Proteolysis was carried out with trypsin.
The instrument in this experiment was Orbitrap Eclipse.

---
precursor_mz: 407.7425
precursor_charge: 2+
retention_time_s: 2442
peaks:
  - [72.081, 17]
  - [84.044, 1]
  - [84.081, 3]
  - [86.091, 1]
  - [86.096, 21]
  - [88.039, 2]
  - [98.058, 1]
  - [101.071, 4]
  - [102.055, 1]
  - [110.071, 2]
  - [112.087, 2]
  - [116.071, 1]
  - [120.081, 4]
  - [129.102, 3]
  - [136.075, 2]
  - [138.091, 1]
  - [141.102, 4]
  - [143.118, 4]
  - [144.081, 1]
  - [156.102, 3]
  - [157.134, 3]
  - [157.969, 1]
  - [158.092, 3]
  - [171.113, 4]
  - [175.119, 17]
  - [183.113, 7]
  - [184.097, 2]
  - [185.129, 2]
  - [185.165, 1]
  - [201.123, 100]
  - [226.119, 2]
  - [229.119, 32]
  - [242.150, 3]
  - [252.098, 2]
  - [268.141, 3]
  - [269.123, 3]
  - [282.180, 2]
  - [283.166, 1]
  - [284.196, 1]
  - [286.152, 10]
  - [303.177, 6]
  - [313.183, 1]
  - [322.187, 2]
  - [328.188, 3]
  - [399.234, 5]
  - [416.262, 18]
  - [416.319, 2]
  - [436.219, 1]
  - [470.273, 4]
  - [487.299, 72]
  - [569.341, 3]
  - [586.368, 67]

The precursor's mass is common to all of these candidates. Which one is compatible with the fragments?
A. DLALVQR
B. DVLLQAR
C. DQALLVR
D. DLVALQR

D
For the b and y ions, the match counts are 4 for A, 3 for B, 1 for C and 7 for D.

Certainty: high, 99%
Peak identities:
201.123,a2+
487.299,y4+
586.368,y5+
229.119,b2+
86.096,imm. L/I
416.262,y3+
175.119,y1+
72.081,imm. V
286.152,y2-NH3+
303.177,y2+
399.234,precursor-NH3++
470.273,y4-NH3+
143.118,int(VA-CO)
101.071,imm. Q
171.113,int(VA)
328.188,b3+
242.150,int(LQ)
157.134,int(AL-CO)
158.092,y1-NH3+
569.341,y5-NH3+
185.129,int(AL)
112.087,imm. R-NH3
88.039,a1+
84.044,imm. Q-NH3
284.196,int(LVA)